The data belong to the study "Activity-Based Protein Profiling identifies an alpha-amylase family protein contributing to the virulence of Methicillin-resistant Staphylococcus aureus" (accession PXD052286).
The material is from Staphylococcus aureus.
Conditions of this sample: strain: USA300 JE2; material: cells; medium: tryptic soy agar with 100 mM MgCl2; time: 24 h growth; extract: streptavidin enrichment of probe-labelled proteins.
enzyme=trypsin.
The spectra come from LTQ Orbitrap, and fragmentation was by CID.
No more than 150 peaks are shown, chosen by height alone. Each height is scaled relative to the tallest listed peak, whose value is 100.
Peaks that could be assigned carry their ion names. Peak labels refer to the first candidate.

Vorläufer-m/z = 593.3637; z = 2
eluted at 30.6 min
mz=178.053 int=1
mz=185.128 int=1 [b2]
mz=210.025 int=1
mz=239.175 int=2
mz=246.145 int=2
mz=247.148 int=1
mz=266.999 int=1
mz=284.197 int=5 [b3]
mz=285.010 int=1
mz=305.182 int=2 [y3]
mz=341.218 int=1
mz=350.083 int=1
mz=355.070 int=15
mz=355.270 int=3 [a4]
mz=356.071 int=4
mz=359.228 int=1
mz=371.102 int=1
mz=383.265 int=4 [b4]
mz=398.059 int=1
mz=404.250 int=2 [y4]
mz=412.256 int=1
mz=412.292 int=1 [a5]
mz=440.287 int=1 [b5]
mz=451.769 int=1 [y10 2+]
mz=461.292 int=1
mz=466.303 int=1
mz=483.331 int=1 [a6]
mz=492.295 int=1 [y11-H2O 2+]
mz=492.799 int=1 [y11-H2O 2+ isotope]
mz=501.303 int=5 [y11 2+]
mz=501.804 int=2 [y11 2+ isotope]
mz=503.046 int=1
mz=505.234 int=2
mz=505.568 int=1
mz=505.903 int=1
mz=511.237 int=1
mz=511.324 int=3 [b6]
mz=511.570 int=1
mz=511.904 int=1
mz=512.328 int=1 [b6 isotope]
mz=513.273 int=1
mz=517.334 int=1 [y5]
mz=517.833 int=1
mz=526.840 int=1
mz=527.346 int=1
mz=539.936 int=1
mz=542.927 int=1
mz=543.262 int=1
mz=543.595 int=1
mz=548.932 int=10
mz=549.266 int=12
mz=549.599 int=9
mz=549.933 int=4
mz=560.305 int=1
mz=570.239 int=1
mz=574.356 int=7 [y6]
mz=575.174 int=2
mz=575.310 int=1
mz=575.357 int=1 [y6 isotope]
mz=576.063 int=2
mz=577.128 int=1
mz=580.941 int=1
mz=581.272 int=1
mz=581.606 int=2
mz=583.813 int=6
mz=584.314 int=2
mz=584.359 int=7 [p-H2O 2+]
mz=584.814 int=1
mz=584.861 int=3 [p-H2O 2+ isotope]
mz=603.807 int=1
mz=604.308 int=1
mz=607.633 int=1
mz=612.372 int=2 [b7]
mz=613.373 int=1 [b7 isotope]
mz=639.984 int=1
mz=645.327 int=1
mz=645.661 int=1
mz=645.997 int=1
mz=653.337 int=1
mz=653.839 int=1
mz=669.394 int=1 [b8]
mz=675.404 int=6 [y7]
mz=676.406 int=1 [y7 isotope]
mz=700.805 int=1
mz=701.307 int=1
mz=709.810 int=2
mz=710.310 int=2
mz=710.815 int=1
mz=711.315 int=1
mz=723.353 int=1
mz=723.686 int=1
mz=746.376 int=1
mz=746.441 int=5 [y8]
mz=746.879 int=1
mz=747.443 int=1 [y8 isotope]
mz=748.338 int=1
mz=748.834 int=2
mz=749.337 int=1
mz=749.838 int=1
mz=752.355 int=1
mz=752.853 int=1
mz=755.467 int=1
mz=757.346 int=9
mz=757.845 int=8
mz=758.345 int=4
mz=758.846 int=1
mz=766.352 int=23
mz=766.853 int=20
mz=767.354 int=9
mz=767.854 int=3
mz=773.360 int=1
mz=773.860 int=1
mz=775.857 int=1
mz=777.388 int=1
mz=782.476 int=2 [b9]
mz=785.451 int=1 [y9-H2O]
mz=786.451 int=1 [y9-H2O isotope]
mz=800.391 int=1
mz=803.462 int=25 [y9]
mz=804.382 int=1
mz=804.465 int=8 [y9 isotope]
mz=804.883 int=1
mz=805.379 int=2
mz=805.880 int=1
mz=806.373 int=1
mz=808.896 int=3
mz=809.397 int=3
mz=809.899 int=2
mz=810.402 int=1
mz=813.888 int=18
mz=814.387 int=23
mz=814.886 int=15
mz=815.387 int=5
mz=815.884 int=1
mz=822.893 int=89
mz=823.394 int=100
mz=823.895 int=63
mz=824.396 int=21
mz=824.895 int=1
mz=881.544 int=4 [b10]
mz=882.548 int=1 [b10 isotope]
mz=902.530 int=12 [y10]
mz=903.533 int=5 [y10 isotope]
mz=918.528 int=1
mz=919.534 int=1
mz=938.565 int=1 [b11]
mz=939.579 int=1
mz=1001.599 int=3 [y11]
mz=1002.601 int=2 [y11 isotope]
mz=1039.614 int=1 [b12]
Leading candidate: LAVVGATGLVGTK
Probability correct: 0.99
Other contenders: -
Formula: C53H96N14O16
Mass error: -0.0 ppm
Explained intensity: 19%
Backbone bonds with an ion: 11 of 12
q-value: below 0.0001
Precursor neutral mass: 1184.713 Da
Residues whose order the peaks leave open: L1-A2